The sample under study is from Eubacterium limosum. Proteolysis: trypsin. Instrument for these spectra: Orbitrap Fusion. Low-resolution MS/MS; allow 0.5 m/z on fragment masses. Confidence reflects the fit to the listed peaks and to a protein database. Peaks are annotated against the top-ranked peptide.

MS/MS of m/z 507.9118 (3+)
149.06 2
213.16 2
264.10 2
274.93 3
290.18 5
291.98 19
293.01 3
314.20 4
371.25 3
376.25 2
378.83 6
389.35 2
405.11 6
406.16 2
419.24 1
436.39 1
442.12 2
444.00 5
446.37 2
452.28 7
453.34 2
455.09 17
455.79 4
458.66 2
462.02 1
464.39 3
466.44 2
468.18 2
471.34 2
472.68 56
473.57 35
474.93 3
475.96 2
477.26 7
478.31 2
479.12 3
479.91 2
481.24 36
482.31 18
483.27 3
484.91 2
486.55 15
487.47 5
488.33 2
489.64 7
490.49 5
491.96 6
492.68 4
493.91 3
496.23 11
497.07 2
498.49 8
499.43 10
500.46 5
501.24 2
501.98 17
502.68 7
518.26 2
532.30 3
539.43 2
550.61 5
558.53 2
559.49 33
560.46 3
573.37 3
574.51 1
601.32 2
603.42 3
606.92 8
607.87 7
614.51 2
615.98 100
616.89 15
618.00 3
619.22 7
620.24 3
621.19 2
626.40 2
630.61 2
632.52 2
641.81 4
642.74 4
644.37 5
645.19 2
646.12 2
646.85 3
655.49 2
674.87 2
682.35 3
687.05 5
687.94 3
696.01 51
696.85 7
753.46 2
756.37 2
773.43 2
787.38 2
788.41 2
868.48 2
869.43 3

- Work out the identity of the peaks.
  y2	290.18
b2	291.98
b3	405.11
b3 13C	406.16
b8-H2O++	486.55
precursor-H2O+++	501.98
y4	532.30
y9++	559.49
y10++	615.98
y11++	696.01
y6	756.37

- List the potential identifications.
  * MC[+57.0215]IITFHSLEDR (very strong, 99%)

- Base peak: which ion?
  The ion y10++ accounts for m/z 615.98: the last 10 residues (IITFHSLEDR), charge 2+.

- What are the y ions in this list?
  y2, y4, y6, y9, y10 and y11.

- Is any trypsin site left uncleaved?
  No, none.

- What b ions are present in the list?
  b2 and b3.